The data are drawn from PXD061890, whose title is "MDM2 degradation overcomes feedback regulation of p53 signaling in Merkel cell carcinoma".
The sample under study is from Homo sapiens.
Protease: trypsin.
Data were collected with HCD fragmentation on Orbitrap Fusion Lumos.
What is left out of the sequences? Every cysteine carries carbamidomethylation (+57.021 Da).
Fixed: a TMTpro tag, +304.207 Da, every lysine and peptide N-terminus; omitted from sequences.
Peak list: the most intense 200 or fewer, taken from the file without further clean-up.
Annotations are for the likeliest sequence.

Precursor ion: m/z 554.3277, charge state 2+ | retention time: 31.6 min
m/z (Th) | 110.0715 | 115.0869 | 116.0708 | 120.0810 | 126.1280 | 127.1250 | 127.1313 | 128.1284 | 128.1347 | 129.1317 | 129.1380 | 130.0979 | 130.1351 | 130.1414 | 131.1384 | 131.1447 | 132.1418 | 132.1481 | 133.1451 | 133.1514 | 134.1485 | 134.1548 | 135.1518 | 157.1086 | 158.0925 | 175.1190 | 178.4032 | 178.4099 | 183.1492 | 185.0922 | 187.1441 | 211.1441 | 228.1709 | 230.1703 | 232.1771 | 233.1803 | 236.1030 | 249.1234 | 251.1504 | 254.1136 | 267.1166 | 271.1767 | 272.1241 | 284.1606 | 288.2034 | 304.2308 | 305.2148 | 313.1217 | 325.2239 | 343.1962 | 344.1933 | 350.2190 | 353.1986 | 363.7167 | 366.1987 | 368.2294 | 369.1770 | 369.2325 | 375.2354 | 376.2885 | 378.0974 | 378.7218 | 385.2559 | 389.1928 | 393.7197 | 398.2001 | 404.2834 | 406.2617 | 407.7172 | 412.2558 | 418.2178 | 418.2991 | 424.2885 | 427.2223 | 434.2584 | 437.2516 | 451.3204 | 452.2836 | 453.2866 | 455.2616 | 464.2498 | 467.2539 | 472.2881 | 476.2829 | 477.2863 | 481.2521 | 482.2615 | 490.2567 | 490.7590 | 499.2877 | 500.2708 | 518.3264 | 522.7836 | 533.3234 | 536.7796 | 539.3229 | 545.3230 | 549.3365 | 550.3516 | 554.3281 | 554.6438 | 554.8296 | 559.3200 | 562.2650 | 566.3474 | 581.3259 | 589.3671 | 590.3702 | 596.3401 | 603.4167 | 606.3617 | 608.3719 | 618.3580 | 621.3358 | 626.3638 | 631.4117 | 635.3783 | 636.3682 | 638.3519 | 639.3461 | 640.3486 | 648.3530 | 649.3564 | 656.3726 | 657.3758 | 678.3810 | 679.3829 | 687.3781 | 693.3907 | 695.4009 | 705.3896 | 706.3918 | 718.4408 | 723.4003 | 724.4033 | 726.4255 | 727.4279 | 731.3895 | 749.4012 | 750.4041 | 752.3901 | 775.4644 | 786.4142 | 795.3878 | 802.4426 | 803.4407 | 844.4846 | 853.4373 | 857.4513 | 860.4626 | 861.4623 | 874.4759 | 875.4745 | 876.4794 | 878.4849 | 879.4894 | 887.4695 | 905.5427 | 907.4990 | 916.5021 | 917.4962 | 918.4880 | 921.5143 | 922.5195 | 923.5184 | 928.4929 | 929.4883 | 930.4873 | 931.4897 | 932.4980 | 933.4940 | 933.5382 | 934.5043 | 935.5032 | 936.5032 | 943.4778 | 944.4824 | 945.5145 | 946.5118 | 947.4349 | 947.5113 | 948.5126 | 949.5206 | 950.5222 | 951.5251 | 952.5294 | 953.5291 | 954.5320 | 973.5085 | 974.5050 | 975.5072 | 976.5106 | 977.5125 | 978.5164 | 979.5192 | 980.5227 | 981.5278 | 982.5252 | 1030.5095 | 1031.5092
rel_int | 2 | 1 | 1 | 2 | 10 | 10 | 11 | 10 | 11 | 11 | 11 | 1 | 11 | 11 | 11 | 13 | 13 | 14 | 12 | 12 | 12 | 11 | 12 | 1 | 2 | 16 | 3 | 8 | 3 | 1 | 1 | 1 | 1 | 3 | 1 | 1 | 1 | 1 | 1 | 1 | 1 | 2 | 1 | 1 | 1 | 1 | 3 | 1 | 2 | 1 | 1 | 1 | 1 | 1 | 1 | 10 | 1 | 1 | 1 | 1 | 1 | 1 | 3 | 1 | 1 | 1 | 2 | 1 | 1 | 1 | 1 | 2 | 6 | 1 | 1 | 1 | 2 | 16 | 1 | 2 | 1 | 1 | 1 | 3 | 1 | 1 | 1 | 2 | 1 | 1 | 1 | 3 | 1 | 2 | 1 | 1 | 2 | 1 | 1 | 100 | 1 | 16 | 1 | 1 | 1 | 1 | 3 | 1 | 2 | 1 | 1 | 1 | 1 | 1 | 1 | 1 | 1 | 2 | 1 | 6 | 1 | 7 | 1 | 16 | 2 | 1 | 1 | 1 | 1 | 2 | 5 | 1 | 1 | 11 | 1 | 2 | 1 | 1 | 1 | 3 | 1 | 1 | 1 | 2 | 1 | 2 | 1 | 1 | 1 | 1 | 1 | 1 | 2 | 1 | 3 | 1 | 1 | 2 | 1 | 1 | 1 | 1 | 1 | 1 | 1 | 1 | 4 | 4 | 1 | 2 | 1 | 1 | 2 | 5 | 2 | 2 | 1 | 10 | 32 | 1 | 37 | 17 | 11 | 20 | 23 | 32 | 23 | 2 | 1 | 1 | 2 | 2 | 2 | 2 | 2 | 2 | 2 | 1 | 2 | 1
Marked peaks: y1+ +R 175.1190; y2+ +L 288.2034; y3+ +P 385.2559; y4+ +S 472.2881; y5+ +S 559.3200; y6+ +P 656.3726; b1+ +F 452.2836; b2+ +P 549.3365; b3+ +S 636.3682; b4+ +S 723.4003; b6+ +PL 933.5382; y1-H2O+ 157.1086; y1-NH3+ 158.0925; y2-NH3+ 271.1767; y3-NH3+ 368.2294; y4-NH3+ 455.2616; y6-NH3+ 639.3461; b3-H2O+ 618.3580; b4-H2O+ 705.3896; b5-H2O+ 802.4426; a1+ 424.2885; a3+ 608.3719; a4+ 695.4009; a6+ 905.5427; parent-H2O++ 545.3230; parent++ 554.3281; internal PSS-H2O 254.1136; internal PSS 272.1241; internal PSSP 369.1770; internal PSSPL 482.2615; Imm-F 120.0810; intact tag 305.2148; reporter ion 126.1280; reporter ion 127.1250; reporter ion 127.1313; reporter ion 128.1284; reporter ion 128.1347; reporter ion 129.1317; reporter ion 129.1380; reporter ion 130.1351; reporter ion 130.1414; reporter ion 131.1384; reporter ion 131.1447; reporter ion 132.1418; reporter ion 132.1481; reporter ion 133.1451; reporter ion 133.1514; reporter ion 134.1485; reporter ion 134.1548; reporter ion 135.1518; y3-NH3+ M+1 369.2325; b1+ M+1 453.2866; parent++ M+1 554.8296; y6-NH3+ M+1 640.3486; y6+ M+1 657.3758; b4-H2O+ M+1 706.3918; b4+ M+1 724.4033
Match: FPSSPLR (0.98)
Mods: only the fixed ones
Elemental formula: C45[13C]7H83N11[15N]2O13
Monoisotopic mass: 1106.6409 Da
Bond coverage: 6 of 6
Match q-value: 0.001
From protein: Retinoblastoma-associated protein (RB1, P06400)
Location: 792-798
Organism: Homo sapiens
Order taken from the database: none
Further peaks fit a co-eluting peptide: VNLSGCHLTSLR, charge 3, m/z 554.31; its peaks: y3+ 375.2354; y4+ 476.2829; b2+ 518.3264; y5+ 589.3671; b3+ 631.4117; b4+ 718.4408; y6+ 726.4255; b5+ 775.4644; y8+ 943.4778; y9+ 1030.5095